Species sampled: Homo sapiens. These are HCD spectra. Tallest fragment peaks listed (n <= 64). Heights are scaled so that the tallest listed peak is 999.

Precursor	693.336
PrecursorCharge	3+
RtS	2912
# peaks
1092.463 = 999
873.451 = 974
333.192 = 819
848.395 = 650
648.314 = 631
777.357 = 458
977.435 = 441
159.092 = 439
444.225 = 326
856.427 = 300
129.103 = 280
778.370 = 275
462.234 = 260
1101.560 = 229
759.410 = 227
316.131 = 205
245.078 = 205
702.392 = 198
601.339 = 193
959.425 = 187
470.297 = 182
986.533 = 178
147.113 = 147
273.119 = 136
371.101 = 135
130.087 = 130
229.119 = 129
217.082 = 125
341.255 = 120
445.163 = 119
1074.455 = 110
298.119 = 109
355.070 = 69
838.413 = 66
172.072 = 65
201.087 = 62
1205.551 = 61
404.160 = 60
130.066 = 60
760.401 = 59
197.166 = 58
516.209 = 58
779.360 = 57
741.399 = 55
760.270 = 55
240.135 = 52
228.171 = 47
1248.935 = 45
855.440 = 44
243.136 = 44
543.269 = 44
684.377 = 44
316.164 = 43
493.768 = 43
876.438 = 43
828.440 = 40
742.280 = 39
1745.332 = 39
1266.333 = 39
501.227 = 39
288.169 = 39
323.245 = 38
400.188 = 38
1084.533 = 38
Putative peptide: KVLEMTGNIDEAEWEWK - 99%
Mods: none; Molecular formula: C93H140N22O30S; Share of listed intensity explained: 88%; Measured neutral mass: 2076.986 Da; Order not shown by the fragments: K1-V2
What each peak is: 1092.463 is y8, 873.451 is b8, 333.192 is y2, 848.395 is y6, 648.314 is y4, 777.357 is y5, 977.435 is y7, 159.092 is W immonium, 444.225 is y3-H2O, 856.427 is b8-NH3, 129.103 is y1-H2O, 462.234 is y3, 1101.560 is b10, 759.410 is b7, 316.131 is EW internal, 245.078 is DE internal, 702.392 is b6, 601.339 is b5, 959.425 is y7-H2O, 470.297 is b4, 986.533 is b9, 147.113 is y1, 273.119 is TGN internal, 130.087 is y1-NH3, 229.119 is ID internal, 217.082 is DE-CO internal, 341.255 is b3, 1074.455 is y8-H2O, 298.119 is EW-H2O internal, 172.072 is GN internal, 201.087 is EA internal, 1205.551 is y9, 404.160 is MTGN internal, 516.209 is EAEW internal, 741.399 is b7-H2O, 228.171 is b2, 855.440 is b8-H2O, 243.136 is LE internal, 684.377 is b6-H2O, 316.164 is y2-NH3, 493.768 is b9^2+, 323.245 is b3-H2O, 1084.533 is b10-NH3